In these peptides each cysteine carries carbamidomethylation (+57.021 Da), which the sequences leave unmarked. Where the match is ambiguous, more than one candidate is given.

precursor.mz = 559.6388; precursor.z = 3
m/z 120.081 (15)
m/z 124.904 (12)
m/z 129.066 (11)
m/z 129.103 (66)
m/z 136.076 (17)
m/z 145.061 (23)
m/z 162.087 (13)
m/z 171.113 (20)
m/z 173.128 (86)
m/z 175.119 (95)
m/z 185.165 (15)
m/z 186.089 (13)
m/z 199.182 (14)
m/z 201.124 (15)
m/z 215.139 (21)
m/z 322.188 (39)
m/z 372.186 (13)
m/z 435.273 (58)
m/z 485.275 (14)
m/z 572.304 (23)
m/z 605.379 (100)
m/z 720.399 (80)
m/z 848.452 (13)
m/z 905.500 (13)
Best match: TVKGGELSGQDGLLFR
ID confidence: 0.99
Modified residues: none
Elemental formula: C73H121N21O24
Bonds covered: 8 of 15
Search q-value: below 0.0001
Assignments:
m/z 120.081 (15) "immonium F"
m/z 124.904 (12) "unassigned"
m/z 129.066 (11) "unassigned"
m/z 129.103 (66) "unassigned"
m/z 136.076 (17) "unassigned"
m/z 145.061 (23) "int. SG"
m/z 162.087 (13) "unassigned"
m/z 171.113 (20) "int. GL"
m/z 173.128 (86) "a2"
m/z 175.119 (95) "y1"
m/z 185.165 (15) "unassigned"
m/z 186.089 (13) "int. GQ"
m/z 199.182 (14) "unassigned"
m/z 201.124 (15) "b2"
m/z 215.139 (21) "unassigned"
m/z 322.188 (39) "y2"
m/z 372.186 (13) "int. KGGE"
m/z 435.273 (58) "y3"
m/z 485.275 (14) "unassigned"
m/z 572.304 (23) "b6"
m/z 605.379 (100) "y5"
m/z 720.399 (80) "y6"
m/z 848.452 (13) "y7"
m/z 905.500 (13) "unassigned"

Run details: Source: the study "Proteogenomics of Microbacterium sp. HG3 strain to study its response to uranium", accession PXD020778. Species: Microbacterium sp. Sample conditions: strain: HG3. Protease used: trypsin. Mass spectrometer used: Q Exactive HF.